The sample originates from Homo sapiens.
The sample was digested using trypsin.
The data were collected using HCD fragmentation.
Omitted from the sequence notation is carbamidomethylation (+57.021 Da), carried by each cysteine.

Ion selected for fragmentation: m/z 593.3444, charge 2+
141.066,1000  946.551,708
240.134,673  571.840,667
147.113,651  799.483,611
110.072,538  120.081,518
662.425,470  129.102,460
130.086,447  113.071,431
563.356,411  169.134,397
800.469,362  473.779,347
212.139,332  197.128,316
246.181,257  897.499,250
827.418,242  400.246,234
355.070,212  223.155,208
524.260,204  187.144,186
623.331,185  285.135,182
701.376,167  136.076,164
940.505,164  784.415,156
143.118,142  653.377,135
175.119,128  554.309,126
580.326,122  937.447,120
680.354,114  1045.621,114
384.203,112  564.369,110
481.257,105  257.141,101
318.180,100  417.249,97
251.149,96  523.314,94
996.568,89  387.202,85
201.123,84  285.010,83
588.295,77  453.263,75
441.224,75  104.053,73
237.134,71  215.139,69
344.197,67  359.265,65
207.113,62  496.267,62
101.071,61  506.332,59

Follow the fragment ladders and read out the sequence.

Given a precursor m/z of 593.3444 and a charge of 2+, the neutral mass equals 1184.674 Da.

y-ion ladder, read starting at the C-terminus, from H2O plus a proton (19.018):
y1 147.113: +128.095 = K
y2 246.181: +99.068 = V
y3 359.265: +113.084 = L/I
y4 506.332: +147.067 = F
y5 563.356: +57.024 = G
y6 662.425: +99.069 = V
y7 799.483: +137.058 = H
y8 946.551: +147.068 = F
y9 1045.621: +99.070 = V
How far from the last y ion to MH+? 140.06 = P with the terminal +43.01

b series, read from the N-terminus, starting from a proton (1.007):
b1 141.066: +140.059 = P with the terminal +43.01
b2 240.134: +99.068 = V
b3 387.202: +147.068 = F
b4 524.260: +137.058 = H
b5 623.331: +99.071 = V
b6 680.354: +57.023 = G
b7 827.418: +147.064 = F
b8 940.505: +113.087 = L/I
Remaining mass between the last b ion and MH+ - H2O: 227.17 = possibly K + V

matched_peptide = [Carbamyl]-PVFHVGFLVK; calculated_mass = 1184.671 Da. Telling L from I takes more than these masses.

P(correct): 0.99
Fragment assignments:
imm(H): 110.072
a1: 113.071
imm(F): 120.081
y1-H2O: 129.102
y1-NH3: 130.086
b1: 141.066
y1: 147.113
a2: 212.139
internal HV: 237.134
b2: 240.134
y2: 246.181
internal FH-CO: 257.141
internal FH: 285.135
internal GFL: 318.180
y3: 359.265
internal VFH: 384.203
b3: 387.202
y7++: 400.246
internal VGFL: 417.249
internal FHVG: 441.224
y8++: 473.779
a4: 496.267
y4: 506.332
y9++: 523.314
b4: 524.260
y5: 563.356
b5: 623.331
y6: 662.425
b6: 680.354
y7: 799.483
b7: 827.418
b8: 940.505
y8: 946.551
y9: 1045.621